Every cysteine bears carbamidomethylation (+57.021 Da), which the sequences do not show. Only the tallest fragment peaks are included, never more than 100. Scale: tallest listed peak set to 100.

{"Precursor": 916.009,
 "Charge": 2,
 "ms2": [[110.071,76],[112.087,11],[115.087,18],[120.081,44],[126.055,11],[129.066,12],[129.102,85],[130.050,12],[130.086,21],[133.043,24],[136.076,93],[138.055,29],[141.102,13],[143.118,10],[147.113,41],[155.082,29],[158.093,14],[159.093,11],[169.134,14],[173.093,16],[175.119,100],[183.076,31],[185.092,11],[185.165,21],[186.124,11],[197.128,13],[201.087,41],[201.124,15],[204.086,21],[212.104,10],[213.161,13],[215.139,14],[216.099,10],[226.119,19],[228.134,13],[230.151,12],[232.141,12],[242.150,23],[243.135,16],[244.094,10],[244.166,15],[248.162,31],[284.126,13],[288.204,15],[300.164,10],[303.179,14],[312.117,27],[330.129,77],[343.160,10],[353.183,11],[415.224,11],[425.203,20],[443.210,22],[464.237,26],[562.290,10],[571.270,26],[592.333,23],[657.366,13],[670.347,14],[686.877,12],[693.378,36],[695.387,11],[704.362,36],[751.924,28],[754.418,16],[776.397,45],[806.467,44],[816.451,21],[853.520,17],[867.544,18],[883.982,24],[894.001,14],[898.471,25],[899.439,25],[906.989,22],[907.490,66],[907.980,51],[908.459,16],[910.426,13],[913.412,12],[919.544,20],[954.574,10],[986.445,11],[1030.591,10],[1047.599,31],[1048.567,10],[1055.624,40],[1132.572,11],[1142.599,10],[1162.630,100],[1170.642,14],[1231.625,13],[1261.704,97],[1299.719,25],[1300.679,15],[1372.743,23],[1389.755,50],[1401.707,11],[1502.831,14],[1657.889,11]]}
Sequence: VLYREDTSPAVLGLAAR, 99%
Elemental formula: C81H135N23O25
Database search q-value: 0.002
Precursor neutral mass: 1830.003 Da
Residues the ladder does not order: V1-L2, Y3-E5, P9-A10, L12-A16
Peak annotations: 175.119 (y1), 136.076 (Imm-Y), 907.490 (precursor-NH3^2+), 776.397 (b6), 1055.624 (y11), 185.165 (a2), 867.544 (y9), 1170.642 (y12), 158.093 (y1-NH3), 213.161 (b2), 1231.625 (b11), 1132.572 (b10), 112.087 (Imm-R-NH3), 300.164 (y3-NH3), 954.574 (y10)

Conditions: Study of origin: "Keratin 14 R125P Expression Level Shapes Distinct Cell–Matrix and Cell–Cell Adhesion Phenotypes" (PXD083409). Sample species: Homo sapiens. enzyme=trypsin. For these measurements the instrument was Q Exactive HF.